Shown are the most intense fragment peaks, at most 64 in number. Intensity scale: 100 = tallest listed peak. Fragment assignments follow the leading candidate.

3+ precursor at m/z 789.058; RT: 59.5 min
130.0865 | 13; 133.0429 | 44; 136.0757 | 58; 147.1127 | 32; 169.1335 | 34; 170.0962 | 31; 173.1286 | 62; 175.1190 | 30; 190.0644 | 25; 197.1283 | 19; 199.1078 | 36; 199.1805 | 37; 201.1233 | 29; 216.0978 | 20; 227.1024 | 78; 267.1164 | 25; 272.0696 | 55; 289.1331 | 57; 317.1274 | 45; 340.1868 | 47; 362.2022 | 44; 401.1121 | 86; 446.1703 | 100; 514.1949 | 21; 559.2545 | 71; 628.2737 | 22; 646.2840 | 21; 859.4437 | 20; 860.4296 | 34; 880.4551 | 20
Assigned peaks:
147.1127  y(1)
362.2022  y(3)
880.4551  y(8)
317.1274  b(2)
446.1703  b(3)
559.2545  b(4)
646.2840  b(5)
130.0865  y(1)-NH3
628.2737  b(5)-H2O
190.0644  a(1)
289.1331  a(2)
169.1335  internal VP-CO
173.1286  internal IS-CO
197.1283  internal VP
199.1078  internal PE-CO
201.1233  internal IS
216.0978  internal SQ
227.1024  internal PE
340.1868  internal PEI
133.0429  imm. C(cam)
136.0757  imm. Y
Peptide candidates:
1. [Carbamidomethyl]-C[Carbamidomethyl]VEISC[Carbamidomethyl]QVPEILNGYAISQK (confidence 0.40)

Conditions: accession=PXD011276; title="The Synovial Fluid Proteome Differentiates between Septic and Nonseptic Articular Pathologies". The sample is from Equus caballus. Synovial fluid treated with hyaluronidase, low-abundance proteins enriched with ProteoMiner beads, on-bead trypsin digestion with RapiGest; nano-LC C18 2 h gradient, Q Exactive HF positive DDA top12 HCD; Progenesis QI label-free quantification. Sample conditions: material: synovial fluid; health: healthy; collection: post mortem, abattoir; extract: ProteoMiner low-abundance protein enrichment, on-bead tryptic digest. Peptides were produced with trypsin as the protease.